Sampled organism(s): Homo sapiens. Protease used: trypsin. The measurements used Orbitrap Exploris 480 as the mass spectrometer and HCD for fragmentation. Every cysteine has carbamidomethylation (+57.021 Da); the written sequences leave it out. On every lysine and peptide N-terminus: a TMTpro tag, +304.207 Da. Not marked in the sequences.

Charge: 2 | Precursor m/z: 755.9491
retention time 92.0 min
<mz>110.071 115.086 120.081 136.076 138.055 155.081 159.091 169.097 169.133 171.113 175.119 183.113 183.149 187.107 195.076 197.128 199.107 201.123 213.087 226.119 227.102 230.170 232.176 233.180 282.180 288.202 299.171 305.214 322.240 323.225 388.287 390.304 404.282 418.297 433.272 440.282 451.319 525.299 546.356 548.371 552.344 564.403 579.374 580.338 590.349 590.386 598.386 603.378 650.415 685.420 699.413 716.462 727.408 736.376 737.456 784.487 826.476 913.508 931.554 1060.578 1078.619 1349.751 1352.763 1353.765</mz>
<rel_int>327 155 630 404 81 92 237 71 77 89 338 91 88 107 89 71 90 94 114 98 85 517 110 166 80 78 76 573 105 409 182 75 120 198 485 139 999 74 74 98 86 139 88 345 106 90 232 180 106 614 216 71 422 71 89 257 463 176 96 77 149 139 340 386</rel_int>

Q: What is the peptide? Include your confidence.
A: QFFVSFK (prob. 99%)

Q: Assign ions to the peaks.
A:
mz,ion
120.081,Imm-F
169.097,int VS-H2O
187.107,int VS
305.214,intact tag
433.272,b(1)
451.319,y(1)
552.344,a(2)
580.338,b(2)
598.386,y(2)
685.420,y(3)
699.413,a(3)
727.408,b(3)
784.487,y(4)
826.476,b(4)
913.508,b(5)
931.554,y(5)
1060.578,b(6)
1078.619,y(6)

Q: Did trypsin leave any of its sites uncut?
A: None were missed.